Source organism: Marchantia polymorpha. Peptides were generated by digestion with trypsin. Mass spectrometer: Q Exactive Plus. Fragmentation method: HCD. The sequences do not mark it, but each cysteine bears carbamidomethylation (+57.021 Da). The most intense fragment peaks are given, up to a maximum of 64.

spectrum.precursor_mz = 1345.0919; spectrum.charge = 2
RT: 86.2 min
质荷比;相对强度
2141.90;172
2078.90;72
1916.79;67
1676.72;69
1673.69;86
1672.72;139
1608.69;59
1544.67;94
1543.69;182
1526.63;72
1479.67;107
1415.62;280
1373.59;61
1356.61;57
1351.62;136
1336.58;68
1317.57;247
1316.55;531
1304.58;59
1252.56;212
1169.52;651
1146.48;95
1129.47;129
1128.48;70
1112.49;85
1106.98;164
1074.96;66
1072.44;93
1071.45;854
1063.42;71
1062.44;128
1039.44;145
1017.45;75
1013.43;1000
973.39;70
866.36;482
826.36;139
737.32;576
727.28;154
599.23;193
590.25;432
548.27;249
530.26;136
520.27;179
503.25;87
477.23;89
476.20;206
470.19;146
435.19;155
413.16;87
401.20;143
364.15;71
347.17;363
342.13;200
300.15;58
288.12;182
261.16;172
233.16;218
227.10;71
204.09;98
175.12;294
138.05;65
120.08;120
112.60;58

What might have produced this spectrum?
LFTDAPEDQEQVM(+15.99)GVFEFNEGDR
Assignment confidence: 0.99
Alternative assignments: none

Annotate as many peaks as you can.
m/z 120.08: immonium F
m/z 175.12: y1
m/z 227.10: internal PE
m/z 233.16: a2
m/z 261.16: b2
m/z 288.12: internal TDA
m/z 342.13: internal PED
m/z 347.17: y3
m/z 364.15: internal FTD
m/z 413.16: internal DAPE
m/z 435.19: internal FTDA
m/z 470.19: internal PEDQ
m/z 476.20: y4
m/z 477.23: b4
m/z 520.27: a5
m/z 530.26: b5-H2O
m/z 548.27: b5
m/z 590.25: y5
m/z 599.23: internal PEDQE
m/z 727.28: internal PEDQEQ
m/z 737.32: y6
m/z 866.36: y7
m/z 1013.43: y8
m/z 1017.45: b9
m/z 1062.44: y18-H2O²⁺
m/z 1071.45: y18²⁺
m/z 1106.98: y19²⁺
m/z 1112.49: y9
m/z 1128.48: b10-H2O
m/z 1129.47: b10-NH3
m/z 1146.48: b10
m/z 1169.52: y10
m/z 1252.56: y11-CH4SO
m/z 1316.55: y11
m/z 1336.58: precursor-NH3²⁺
m/z 1351.62: y12-CH4SO
m/z 1415.62: y12
m/z 1526.63: y13-NH3
m/z 1543.69: y13
m/z 1672.72: y14
m/z 1676.72: b15
m/z 2141.90: y18

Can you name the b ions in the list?
b2, b4, b5, b9, b10 and b15.

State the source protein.
allene-oxide cyclase (AXG93_517s1220, A0A176VJ53), residues 192 to 214; number of other genes with the same peptide: 1.